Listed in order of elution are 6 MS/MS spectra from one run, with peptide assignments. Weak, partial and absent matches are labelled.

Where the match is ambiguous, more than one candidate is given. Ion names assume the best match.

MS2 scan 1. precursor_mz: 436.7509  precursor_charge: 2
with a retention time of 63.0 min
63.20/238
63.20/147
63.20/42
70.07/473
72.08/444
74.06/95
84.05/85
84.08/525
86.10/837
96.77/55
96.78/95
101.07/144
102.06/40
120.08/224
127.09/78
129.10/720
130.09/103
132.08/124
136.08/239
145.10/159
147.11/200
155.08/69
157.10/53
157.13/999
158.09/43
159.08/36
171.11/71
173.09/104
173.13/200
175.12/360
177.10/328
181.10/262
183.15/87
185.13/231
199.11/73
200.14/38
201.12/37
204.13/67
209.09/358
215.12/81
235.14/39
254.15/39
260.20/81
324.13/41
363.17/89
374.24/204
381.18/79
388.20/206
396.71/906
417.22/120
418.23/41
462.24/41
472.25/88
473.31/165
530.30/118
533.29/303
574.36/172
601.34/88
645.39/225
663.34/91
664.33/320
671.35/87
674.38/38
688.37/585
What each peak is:
175.12 → y1
417.22 → y3
530.30 → y4
601.34 → y5
688.37 → y6
185.13 → b2
158.09 → y1-NH3
671.35 → y6-NH3
254.15 → b3-H2O
157.13 → a2
84.05 → imm(Q-NH3)
86.10 → imm(L/I)
101.07 → imm(Q)
Sequences that fit: {"AISALQNR": 0.99}
Neutral mass: 871.487 Da
Termini: one end was not made by the enzyme

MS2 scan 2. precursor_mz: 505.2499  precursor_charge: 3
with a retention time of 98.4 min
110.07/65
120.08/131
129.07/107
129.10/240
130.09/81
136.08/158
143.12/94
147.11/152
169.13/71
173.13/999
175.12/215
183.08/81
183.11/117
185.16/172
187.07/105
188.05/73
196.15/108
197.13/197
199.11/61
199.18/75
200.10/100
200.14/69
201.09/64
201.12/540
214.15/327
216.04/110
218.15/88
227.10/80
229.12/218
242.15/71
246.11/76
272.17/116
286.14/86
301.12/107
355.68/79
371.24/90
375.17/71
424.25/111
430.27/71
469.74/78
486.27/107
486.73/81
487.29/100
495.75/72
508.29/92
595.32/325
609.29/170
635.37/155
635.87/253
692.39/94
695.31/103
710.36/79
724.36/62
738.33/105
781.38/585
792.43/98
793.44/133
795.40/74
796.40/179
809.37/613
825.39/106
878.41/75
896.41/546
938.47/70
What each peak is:
175.12 → y1
272.17 → y2
371.24 → y3
486.27 → y4
710.36 → y6
355.68 → y6^2
825.39 → y7
938.47 → y8
469.74 → y8^2
200.10 → b2
183.08 → b2-NH3
110.07 → imm(H)
Sequences that fit: {"AQM(+15.99)NLLDSHDVPR picked at isotope +2": 0.90}
Neutral mass: 1512.728 Da (M+2 peak)

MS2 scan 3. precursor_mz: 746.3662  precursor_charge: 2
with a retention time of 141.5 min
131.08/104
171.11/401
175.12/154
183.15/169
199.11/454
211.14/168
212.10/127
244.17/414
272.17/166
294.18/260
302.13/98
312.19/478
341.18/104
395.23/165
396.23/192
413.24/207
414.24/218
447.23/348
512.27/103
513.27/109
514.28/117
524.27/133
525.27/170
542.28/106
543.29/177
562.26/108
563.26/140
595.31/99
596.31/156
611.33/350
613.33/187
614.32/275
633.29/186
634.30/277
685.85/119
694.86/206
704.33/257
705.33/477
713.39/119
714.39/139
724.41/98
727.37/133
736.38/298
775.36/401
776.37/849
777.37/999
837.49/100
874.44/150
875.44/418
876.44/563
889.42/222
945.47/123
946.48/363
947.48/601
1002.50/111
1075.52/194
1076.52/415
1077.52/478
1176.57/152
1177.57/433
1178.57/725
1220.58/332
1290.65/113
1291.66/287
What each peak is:
175.12 → y1
889.42 → y7
1002.50 → y8
341.18 → b3-H2O
131.08 → a1
244.17 → a2
Sequences that fit: {"(+57.02)-TLSMIC(+57.02)SIQEPR": 0.30}
Neutral mass: 1490.718 Da

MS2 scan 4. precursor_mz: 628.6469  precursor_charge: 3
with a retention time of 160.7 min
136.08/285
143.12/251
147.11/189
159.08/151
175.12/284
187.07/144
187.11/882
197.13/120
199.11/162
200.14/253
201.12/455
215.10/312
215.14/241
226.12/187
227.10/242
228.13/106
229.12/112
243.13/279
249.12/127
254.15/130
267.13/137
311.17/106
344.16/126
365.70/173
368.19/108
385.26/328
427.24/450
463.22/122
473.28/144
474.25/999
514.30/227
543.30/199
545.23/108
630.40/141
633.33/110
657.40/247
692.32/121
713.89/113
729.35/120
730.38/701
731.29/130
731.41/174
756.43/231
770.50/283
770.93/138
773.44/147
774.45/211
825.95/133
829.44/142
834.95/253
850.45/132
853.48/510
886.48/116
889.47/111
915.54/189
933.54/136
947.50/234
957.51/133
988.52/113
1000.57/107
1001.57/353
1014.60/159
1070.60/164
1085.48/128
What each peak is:
175.12 → y1
385.26 → y3
514.30 → y4
756.43 → y6
853.48 → y7
427.24 → y7^2
729.35 → b7
Sequences that fit: {"IADPQGFDADPELEPLR picked at isotope +1": 0.80}
Neutral mass: 1882.919 Da (M+1 peak)

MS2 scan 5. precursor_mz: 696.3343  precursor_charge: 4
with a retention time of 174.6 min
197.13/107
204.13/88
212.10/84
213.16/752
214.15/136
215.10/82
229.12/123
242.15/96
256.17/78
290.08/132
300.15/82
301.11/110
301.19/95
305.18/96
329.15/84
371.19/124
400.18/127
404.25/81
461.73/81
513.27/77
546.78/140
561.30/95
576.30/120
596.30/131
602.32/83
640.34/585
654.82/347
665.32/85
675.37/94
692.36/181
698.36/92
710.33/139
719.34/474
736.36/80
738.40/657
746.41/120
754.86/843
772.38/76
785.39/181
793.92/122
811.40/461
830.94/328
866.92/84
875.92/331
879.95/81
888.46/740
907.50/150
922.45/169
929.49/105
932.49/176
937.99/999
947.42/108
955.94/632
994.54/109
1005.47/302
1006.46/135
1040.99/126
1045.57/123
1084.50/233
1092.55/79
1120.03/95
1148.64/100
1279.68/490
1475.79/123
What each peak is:
561.30 → y5
698.36 → y6
785.39 → y7
922.45 → y8
461.73 → y8^2
1092.55 → y10
546.78 → y10^2
654.82 → y12^2
719.34 → y13^2
754.86 → y14^2
811.40 → y15^2
875.92 → y16^2
955.94 → y17^2
1005.47 → y18^2
1040.99 → y19^2
1084.50 → y20^2
1120.03 → y21^2
256.17 → b3
371.19 → b4
772.38 → b9
710.33 → y13-H2O^2
866.92 → y16-H2O^2
947.42 → y17-NH3^2
596.30 → b7-H2O
300.15 → int ALD
Sequences that fit: {"AALDATASAVC(+57.02)ELAESEGLHSHAESVR picked at isotope +1": 0.99}
Neutral mass: 2781.308 Da (M+1 peak)

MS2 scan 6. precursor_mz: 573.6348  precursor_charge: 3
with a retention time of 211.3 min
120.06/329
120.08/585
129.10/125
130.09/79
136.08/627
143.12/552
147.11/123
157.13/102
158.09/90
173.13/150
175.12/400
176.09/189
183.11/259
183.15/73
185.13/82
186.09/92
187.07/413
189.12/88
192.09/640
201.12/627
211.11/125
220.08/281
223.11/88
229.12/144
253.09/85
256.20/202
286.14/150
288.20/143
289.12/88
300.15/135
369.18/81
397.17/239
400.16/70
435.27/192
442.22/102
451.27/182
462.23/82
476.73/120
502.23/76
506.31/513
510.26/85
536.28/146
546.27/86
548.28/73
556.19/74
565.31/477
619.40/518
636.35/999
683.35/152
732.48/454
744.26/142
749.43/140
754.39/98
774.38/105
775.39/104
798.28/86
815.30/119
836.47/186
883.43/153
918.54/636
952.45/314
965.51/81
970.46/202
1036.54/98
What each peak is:
175.12 → y1
288.20 → y2
451.27 → y3
565.31 → y4
636.35 → y5
749.43 → y6
836.47 → y7
965.51 → y8
1036.54 → y9
536.28 → b4
683.35 → b5
754.39 → b6
883.43 → b7
442.22 → b7^2
970.46 → b8
158.09 → y1-NH3
548.28 → y4-NH3
510.26 → y9-NH3^2
952.45 → b8-H2O
476.73 → b8-H2O^2
143.12 → a1
256.20 → a2
157.13 → int IA-CO
173.13 → int SI-CO
183.11 → int SI-H2O
185.13 → int IA
186.09 → int AN
201.12 → int SI
229.12 → int LD
253.09 → int DH
400.16 → int DHF
462.23 → int IANY
120.08 → imm(F)
136.08 → imm(Y)
Sequences that fit: {"(+57.02)-LLDHFAESIANYLR": 0.40, "LLDH(+57.02)FAESIANYLR": 0.25, "LLD(+57.02)HFAESIANYLR": 0.05}
The doubt is over which residue is modified.
Neutral mass: 1717.883 Da

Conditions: Protease for the digest: trypsin. Tandem mass spectra were obtained on Q Exactive by means of HCD fragmentation.